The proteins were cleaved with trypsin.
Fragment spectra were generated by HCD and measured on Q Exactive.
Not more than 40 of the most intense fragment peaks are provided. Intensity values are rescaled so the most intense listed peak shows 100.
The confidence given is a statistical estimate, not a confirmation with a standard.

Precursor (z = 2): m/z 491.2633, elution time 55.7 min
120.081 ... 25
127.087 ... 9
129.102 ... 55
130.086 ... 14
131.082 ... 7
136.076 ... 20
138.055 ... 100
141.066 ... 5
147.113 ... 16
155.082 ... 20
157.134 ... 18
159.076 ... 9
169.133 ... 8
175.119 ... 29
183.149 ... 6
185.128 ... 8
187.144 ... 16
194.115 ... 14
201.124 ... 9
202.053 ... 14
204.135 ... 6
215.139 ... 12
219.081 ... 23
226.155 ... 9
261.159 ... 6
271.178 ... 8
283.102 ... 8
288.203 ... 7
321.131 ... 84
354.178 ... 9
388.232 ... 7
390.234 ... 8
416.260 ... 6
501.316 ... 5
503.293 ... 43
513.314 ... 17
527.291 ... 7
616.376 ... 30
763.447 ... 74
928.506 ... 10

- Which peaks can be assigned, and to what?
  y1 +R (175.119), y2 +L (288.203), y3 +Q (416.260), y4 +S (503.293), y5 +L (616.376), y6 +F (763.447), b2 +AM(+15.99) (219.081), y2-NH3 (271.178), b2-CH4SO (155.082), imm. F (120.081)

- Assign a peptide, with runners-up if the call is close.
  AM(+15.99)FLSQLR
Assignment confidence: 0.99